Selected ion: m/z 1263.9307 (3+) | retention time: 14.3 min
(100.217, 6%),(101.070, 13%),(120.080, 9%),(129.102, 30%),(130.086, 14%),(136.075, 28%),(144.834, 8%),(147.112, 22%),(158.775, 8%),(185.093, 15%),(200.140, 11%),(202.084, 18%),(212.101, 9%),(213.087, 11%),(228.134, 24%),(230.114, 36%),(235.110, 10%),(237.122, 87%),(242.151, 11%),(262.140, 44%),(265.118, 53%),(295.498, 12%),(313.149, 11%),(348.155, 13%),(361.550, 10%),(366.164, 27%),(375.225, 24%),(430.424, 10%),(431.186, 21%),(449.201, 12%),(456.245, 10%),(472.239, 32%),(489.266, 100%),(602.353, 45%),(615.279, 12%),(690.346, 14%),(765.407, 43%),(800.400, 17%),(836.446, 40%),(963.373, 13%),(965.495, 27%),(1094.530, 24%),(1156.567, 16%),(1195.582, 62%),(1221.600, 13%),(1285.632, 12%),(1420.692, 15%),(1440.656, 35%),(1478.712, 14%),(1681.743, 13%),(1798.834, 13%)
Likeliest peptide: TYTTQLEDLRQEASNLQTQENMTEEAYINLDK
Posterior probability: 0.99
Molecular formula: C159H253N43O62S | Theoretical neutral mass: 3788.7687 Da | Error: +0.4 ppm | Matched intensity: 81% | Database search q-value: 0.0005 | Observed mass: 3788.770 Da | Residues whose order the peaks leave open: T1-Y2, T4-R10, Q11-E12, A13-Q17, T18-E20, N21-M22
Fragment ions:
* 101.070 = imm Q
* 129.102 = y(1)-H2O
* 130.086 = y(1)-NH3
* 136.075 = imm Y
* 147.112 = y(1)
* 200.140 = internal NL-CO
* 202.084 = internal SN
* 212.101 = internal TQ-H2O
* 228.134 = internal NL
* 230.114 = internal TQ
* 237.122 = a(2)
* 242.151 = internal QL
* 262.140 = y(2)
* 265.118 = b(2)
* 348.155 = b(3)-H2O
* 366.164 = b(3)
* 375.225 = y(3)
* 449.201 = b(4)-H2O
* 456.245 = internal INLD
* 472.239 = y(4)-NH3
* 489.266 = y(4)
* 602.353 = y(5)
* 690.346 = b(6)-H2O
* 765.407 = y(6)
* 836.446 = y(7)
* 965.495 = y(8)
* 1094.530 = y(9)
* 1195.582 = y(10)
* 1221.600 = b(10)
* 1440.656 = y(12)
* 1478.712 = b(12)
* 1798.834 = y(15)

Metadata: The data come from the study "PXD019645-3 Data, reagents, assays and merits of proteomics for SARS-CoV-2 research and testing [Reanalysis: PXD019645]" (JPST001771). Conditions of this sample: material: cells. Protease: trypsin. MS instrument: Orbitrap Fusion Lumos.